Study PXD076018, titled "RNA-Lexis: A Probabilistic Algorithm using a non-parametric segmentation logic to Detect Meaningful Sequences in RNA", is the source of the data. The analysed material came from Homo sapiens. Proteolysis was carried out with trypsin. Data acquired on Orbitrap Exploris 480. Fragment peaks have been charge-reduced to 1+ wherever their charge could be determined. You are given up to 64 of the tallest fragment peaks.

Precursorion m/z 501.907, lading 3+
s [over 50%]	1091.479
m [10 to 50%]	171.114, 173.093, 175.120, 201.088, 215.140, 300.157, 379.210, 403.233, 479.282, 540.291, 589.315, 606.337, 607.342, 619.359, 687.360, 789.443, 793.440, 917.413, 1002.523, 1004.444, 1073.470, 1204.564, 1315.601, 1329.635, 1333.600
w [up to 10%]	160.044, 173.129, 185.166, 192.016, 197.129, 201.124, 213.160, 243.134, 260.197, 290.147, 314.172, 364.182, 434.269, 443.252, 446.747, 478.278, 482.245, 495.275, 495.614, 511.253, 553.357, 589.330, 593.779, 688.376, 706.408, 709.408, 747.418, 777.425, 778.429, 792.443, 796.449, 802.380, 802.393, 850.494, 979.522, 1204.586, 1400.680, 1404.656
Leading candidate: VAELSSDDFHLDR
Reliability: 99%
Modifications: none
Backbone bonds with an ion: 12 of 12
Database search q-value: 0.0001
Measured neutral mass: 1502.699 Da
Order taken from the database: none
Fragment assignments:
171.114 b2
173.093 AE-CO internal
173.129 LS-CO internal
175.120 y1
201.088 AE internal
201.124 LS internal
215.140 EL-CO internal
243.134 EL internal
290.147 y2
300.157 b3
314.172 AEL internal
403.233 y3
540.291 y4
593.779 y10-H2O++
687.360 y5
802.380 y6
917.413 y7
1004.444 y8
1073.470 y9-H2O
1091.479 y9
1204.564 y10
1315.601 y11-H2O
1333.600 y11
1404.656 y12